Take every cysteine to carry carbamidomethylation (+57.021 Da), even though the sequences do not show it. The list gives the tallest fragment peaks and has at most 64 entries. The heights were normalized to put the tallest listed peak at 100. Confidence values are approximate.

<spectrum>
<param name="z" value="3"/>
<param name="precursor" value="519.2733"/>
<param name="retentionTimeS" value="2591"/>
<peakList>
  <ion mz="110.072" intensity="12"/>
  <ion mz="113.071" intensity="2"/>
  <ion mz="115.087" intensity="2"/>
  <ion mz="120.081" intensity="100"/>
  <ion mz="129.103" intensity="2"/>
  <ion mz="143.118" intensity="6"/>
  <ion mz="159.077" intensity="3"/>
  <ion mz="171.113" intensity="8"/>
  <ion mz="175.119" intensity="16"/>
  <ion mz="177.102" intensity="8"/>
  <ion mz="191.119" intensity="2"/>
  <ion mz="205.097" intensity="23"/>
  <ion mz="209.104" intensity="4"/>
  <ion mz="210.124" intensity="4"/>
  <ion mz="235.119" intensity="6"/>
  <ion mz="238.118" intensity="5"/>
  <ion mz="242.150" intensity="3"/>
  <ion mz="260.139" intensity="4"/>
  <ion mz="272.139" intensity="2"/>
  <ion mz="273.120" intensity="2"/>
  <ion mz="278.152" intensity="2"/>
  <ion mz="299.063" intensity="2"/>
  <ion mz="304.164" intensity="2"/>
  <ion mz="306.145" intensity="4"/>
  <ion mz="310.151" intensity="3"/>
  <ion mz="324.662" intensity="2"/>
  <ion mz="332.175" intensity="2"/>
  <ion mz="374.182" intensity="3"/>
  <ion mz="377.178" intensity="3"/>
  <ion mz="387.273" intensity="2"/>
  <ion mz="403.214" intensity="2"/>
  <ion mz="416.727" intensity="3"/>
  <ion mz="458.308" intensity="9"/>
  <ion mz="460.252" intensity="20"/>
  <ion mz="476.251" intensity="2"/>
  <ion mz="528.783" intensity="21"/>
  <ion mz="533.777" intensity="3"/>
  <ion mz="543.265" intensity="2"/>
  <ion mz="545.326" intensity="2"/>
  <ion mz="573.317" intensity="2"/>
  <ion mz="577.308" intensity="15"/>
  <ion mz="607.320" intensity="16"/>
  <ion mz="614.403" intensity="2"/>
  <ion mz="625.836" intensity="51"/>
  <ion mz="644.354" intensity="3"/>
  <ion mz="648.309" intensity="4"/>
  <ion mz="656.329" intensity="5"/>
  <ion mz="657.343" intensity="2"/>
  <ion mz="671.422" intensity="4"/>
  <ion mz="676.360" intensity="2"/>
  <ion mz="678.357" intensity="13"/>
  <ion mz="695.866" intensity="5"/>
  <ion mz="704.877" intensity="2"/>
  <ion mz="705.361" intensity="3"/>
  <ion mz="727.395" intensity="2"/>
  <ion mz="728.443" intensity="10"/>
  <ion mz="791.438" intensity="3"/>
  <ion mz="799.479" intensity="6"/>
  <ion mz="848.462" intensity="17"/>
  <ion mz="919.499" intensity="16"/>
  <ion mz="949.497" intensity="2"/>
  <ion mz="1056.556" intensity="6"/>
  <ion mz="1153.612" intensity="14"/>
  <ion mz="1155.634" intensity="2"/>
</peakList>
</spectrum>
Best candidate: FGTPPHAGLAFGLDR
Reliability: almost certain, 99%
From protein: Aspartate--tRNA ligase (aspS, Q7MB41); Protein positions: 523-537
Explained peaks:
ion	m/z
y1	175.12
y4	460.25
y5	607.32
y5^2	304.16
y6	678.36
y7	791.44
y8	848.46
y9	919.50
y10	1056.56
y10^2	528.78
y12^2	625.84
y13^2	676.36
y14^2	704.88
b2	205.10
b3	306.15
b10	949.50
y2-H2O	272.14
y2-NH3	273.12
y14-H2O^2	695.87
b6-H2O^2	310.15
b8-H2O^2	374.18
a2	177.10
a3	278.15
int. GL-CO	143.12
int. GT	159.08
int. GL	171.11
int. HA	209.10
int. PH	235.12
int. PPH	332.18
int. PPHA	403.21
int. PPHAGL	573.32
H immonium	110.07
F immonium	120.08
Apparently also in the isolation window: AAVEEGVVAGGGVALVR/3 at m/z 518.63, with b3 242.15, y3 387.27, y4 458.31, y6 614.40, b7 656.33, y7 671.42, y8 728.44, y9 799.48

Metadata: The material is from Photorhabdus laumondii. Protease for the digest: trypsin. The spectra were recorded on Q Exactive.